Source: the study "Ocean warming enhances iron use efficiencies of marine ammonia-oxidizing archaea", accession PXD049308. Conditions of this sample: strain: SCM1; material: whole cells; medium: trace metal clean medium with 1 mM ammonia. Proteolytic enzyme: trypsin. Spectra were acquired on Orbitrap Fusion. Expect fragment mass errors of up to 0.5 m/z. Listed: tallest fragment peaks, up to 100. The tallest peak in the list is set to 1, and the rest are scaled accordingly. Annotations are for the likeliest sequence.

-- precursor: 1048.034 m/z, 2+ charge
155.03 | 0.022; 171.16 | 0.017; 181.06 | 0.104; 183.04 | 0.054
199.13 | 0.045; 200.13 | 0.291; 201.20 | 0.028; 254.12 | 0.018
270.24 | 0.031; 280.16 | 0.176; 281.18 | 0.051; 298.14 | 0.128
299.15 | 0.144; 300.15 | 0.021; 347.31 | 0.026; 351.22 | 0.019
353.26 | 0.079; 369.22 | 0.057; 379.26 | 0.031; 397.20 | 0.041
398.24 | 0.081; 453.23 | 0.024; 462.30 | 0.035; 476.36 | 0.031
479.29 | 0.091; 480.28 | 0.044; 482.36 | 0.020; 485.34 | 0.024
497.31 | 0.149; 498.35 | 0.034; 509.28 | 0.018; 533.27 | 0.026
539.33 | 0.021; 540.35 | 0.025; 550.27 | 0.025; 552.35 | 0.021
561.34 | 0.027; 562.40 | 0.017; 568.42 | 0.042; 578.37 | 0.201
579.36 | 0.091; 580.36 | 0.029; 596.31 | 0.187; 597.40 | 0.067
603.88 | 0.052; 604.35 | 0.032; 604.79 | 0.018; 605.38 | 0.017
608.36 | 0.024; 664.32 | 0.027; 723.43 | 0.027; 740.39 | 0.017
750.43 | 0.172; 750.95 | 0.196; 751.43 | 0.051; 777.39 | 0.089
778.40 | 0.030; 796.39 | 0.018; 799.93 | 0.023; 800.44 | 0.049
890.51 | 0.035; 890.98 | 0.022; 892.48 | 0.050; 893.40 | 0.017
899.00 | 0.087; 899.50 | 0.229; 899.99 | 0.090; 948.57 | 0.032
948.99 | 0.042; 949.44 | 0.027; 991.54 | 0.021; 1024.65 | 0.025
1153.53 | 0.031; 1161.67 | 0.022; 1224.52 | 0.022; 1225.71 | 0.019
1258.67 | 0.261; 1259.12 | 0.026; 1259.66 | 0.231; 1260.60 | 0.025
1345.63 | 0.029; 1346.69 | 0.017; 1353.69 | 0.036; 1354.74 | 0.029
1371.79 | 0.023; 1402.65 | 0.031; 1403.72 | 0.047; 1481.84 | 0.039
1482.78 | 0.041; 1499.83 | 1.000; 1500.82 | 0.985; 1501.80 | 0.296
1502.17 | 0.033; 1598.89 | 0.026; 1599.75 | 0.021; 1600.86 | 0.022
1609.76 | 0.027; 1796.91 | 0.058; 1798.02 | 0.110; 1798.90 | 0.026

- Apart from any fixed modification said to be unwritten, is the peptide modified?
  No, none.

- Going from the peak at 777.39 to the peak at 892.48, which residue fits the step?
  Subtraction gives 115.09, which matches the residue mass of aspartate (D) (115.03).

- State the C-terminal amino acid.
  It is lysine (K).

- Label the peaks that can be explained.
  183.04 (b2-17); 200.13 (b2); 299.15 (b3); 347.31 (y3); 379.26 (b4-17); 476.36 (y4); 479.29 (b5-18); 497.31 (b5); 498.35 (b5 M+1); 568.42 (a6); 578.37 (b6-18); 596.31 (b6); 597.40 (b6 M+1); 750.43 (b8); 777.39 (y7); 778.40 (y7 M+1); 799.93 (y16^2); 892.48 (y8); 893.40 (y8 M+1); 899.00 (y18^2); 948.57 (y19^2); 1161.67 (y11); 1258.67 (y12); 1345.63 (y13); 1346.69 (y13 M+1); 1481.84 (y15-18); 1482.78 (y15-17); 1499.83 (y15); 1500.82 (y15 M+1); 1598.89 (y16); 1599.75 (y16 M+1); 1796.91 (y18)

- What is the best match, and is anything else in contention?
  {"AQVPTVPGSPGLVDTAEEAEK": "99%"}

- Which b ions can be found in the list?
  b2, b3, b5, b6 and b8.

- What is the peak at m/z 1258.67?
  The annotation at m/z 1258.67 is y12, which stands for the last 12 residues (PGLVDTAEEAEK), charge 1+.

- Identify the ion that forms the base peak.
  Peak at m/z 1499.83, assigned y15: the last 15 residues (PGSPGLVDTAEEAEK), charge 1+.

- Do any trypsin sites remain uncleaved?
  Zero missed sites.